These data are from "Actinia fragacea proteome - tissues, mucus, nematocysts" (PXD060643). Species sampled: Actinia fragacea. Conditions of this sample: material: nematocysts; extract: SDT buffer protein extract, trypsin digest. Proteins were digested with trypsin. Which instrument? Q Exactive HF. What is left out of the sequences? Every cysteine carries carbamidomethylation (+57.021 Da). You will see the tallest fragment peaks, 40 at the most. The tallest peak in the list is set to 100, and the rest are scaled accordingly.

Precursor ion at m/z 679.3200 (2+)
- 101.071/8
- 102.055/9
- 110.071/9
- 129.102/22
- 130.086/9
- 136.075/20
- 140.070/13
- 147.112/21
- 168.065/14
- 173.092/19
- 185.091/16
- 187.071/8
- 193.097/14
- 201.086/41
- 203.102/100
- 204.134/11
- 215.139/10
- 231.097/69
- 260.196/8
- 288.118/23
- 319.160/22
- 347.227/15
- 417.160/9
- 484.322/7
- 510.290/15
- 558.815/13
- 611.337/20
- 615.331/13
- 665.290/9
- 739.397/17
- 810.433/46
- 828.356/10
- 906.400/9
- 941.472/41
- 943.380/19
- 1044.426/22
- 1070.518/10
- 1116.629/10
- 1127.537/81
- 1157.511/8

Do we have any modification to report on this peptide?
The answer is no.

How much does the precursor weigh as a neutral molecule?
Neutral mass: 1356.625 Da; formula: (m/z − 1.00728) × 2.

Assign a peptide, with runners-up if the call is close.
TEGEMAQTYSLK
Certainty: 0.99

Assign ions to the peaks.
101.071 immonium Q
102.055 immonium E
129.102 y1-H2O+
130.086 y1-NH3+
136.075 immonium Y
147.112 y1+
187.071 int. EG
203.102 a2+
231.097 b2+
260.196 y2+
288.118 b3+
347.227 y3+
417.160 b4+
510.290 y4+
611.337 y5+
739.397 y6+
810.433 y7+
941.472 y8+
1070.518 y9+
1127.537 y10+

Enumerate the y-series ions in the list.
y1, y2, y3, y4, y5, y6, y7, y8, y9 and y10.

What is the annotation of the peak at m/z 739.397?
At m/z 739.397 the ion is y6+, which denotes the last 6 residues (QTYSLK), charge 1+.

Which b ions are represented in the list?
b2, b3 and b4.